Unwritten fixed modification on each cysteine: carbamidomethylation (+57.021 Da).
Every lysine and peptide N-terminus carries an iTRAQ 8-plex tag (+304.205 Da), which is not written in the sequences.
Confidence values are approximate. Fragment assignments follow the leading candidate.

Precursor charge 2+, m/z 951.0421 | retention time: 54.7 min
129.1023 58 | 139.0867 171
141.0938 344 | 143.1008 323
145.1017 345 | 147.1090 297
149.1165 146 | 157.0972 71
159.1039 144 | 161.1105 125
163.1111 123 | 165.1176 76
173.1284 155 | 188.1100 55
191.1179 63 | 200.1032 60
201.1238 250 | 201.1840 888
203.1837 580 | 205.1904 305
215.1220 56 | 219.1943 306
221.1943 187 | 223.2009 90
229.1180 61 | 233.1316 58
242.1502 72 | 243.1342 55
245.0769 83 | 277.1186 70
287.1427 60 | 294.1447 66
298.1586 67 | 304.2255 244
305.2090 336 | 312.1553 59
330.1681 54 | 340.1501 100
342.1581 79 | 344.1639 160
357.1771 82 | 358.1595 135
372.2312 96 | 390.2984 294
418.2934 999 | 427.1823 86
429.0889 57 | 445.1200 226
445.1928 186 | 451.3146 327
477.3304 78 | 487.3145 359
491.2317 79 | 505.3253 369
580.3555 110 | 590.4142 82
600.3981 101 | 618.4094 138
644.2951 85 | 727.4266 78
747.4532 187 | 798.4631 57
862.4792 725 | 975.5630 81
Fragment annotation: 305.2090 whole tag, 312.1553 internal SLE-H2O, 330.1681 internal SLE, 340.1501 internal LED-H2O, 357.1771 internal DIQ, 358.1595 internal LED, 390.2984 a1, 418.2934 b1, 445.1928 internal SLED, 451.3146 y1, 477.3304 a2, 487.3145 b2-H2O, 505.3253 b2, 580.3555 y2, 590.4142 a3, 600.3981 b3-H2O, 618.4094 b3, 727.4266 y3, 747.4532 b4, 798.4631 y4, 862.4792 b5, 975.5630 b6
Proposed peptide: ISLEDIQAFEK - 0.99
Modifications: only the fixed ones
Molecular formula: C72[13C]14H141N19[15N]2O26
Mass error: -3.7 ppm
Bond coverage: 10 of 10
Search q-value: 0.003
Source protein: DnaJ heat shock protein family (Hsp40) member C9 (Dnajc9, A0ABK0KXH0)
Observed mass: 1900.070 Da

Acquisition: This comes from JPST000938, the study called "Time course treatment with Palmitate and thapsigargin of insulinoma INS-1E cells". Biological source: Rattus rattus. Experimental condition: material: INS-1E insulinoma cells; strain: INS-1E. Proteolysis was carried out with trypsin. Instrument and fragmentation method: LTQ Orbitrap Velos, HCD.